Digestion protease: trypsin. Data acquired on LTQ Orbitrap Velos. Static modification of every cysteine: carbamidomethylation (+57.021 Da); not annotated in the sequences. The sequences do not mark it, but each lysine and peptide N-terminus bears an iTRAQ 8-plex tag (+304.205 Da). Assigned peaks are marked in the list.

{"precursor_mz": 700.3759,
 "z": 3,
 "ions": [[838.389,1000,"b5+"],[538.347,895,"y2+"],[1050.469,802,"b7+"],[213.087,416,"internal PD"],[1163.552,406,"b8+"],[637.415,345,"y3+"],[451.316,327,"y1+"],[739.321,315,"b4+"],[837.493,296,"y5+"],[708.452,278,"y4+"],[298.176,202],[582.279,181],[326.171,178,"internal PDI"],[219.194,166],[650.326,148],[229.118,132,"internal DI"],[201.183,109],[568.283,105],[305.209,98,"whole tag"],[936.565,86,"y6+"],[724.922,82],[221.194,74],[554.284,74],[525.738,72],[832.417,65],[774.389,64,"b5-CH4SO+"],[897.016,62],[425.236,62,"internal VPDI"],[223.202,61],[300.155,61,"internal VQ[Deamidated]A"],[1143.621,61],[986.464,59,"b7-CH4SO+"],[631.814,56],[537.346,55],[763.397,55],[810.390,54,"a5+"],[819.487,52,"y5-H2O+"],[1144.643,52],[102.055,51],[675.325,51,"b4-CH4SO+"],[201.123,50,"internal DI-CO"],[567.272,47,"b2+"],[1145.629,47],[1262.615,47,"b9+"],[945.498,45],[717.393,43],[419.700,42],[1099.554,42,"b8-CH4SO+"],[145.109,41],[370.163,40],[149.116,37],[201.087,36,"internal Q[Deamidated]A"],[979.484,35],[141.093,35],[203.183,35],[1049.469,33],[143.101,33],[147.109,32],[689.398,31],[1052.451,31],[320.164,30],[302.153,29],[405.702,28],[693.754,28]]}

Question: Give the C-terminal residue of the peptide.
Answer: It is lysine (K).

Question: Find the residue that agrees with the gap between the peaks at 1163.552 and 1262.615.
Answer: Here the gap is 99.063, a match for valine (V) with its residue mass of 99.068.

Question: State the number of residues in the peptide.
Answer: 14 amino acid residues.

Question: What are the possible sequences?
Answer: M[Oxidation]DGDVPDIVQ[Deamidated]AVSK
Estimated confidence: 0.99

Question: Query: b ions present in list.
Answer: b2, b4, b5, b7, b8 and b9.

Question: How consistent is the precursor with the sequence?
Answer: Error in ppm: -0.9 (calculated m/z 700.3765).

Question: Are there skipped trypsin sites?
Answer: No.